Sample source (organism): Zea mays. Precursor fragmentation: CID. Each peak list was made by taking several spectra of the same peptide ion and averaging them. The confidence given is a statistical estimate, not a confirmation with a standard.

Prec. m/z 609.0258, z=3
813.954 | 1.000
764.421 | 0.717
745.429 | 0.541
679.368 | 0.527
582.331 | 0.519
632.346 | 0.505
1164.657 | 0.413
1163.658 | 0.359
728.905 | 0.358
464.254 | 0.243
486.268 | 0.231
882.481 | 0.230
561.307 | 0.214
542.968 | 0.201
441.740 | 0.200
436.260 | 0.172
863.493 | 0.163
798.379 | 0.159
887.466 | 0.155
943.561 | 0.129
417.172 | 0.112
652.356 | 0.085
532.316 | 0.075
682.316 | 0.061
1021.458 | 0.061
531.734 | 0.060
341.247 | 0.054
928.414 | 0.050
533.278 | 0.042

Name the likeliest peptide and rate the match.
#1 VVVAVGHPAIHLALIC[Carbamidomethyl]R (0.99)

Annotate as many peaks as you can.
813.954,y15++
764.421,y14++
745.429,y6+
679.368,y12++
582.331,y10++
632.346,y5+
1164.657,y10+ isotope
1163.658,y10+
728.905,y13++
882.481,y7+
561.307,y4+
542.968,y15+++
441.740,y7++
863.493,y16++
943.561,b10+
532.316,PAIHL internal